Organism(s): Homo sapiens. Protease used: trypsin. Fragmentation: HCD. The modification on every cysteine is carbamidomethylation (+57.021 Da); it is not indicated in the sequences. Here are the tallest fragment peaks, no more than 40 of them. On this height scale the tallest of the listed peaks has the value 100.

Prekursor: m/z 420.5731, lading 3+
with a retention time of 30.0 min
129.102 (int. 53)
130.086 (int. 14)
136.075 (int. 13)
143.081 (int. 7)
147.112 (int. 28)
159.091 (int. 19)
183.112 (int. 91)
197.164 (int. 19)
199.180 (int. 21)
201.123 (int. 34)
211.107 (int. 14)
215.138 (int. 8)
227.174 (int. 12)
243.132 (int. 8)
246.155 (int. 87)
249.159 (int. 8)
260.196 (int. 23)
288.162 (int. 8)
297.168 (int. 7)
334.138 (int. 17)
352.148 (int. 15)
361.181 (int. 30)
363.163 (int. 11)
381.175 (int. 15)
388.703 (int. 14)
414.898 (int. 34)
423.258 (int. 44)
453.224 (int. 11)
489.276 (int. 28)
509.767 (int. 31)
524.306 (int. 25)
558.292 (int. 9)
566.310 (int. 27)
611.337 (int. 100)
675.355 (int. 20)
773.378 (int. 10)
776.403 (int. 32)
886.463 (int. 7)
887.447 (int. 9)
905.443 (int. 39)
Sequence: KIIETWKDAR
Probability: 0.99
PTMs: none | Molecular formula: C57H94N16O16 | Explained intensity: 37% | Bond coverage: 8 of 9 | Measured neutral mass: 1258.697 Da | Order not fixed by the main ion series: A9-R10
Labelled peaks:
ion	m/z
y2 +AR	246.16
y3 +D	361.18
y4 +K	489.28
y5 +W	675.36
y6 +T	776.40
y6 2+	388.70
y7 +E	905.44
y7 2+	453.22
y8 2+ +I	509.77
y9 2+ +I	566.31
prec-NH3 3+	414.90
immonium W	159.09